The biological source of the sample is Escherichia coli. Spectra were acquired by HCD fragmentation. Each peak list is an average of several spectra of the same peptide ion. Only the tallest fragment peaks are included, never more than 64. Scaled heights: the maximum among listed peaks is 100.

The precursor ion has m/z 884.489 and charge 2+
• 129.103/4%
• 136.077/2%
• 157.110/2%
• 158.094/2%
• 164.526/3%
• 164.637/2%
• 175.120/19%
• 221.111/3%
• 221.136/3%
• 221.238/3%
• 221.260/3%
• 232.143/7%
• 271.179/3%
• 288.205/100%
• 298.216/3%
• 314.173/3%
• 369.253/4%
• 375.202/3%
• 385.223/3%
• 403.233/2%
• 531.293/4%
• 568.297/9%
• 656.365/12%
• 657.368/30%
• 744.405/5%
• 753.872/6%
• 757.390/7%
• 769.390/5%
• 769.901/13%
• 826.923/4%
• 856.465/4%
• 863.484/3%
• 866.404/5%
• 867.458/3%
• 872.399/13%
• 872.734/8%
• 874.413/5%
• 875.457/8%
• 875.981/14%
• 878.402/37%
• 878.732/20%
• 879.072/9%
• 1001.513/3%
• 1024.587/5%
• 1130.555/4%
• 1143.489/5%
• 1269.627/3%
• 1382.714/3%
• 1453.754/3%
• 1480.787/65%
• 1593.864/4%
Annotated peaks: 175.120 = y(1); 288.205 = y(2); 403.233 = y(3); 744.405 = y(6); 1001.513 = y(8); 1130.555 = y(9); 298.216 = b(3); 369.253 = b(4); 1024.587 = b(9); 1480.787 = b(13); 1593.864 = b(14); 157.110 = y(1)-H2O; 158.094 = y(1)-NH3; 271.179 = y(2)-NH3; 385.223 = y(3)-H2O; 1269.627 = y(10)-NH3; 1382.714 = y(11)-NH3; 1453.754 = y(12)-NH3; 875.981 = parent-NH3++
First choice: LAIALREQENNLDLR
Probability correct: 0.99
Molecular formula: C75H130N24O25
Order not fixed by the main ion series: L1-I3, L5-R6, Q8-E9, N10-L12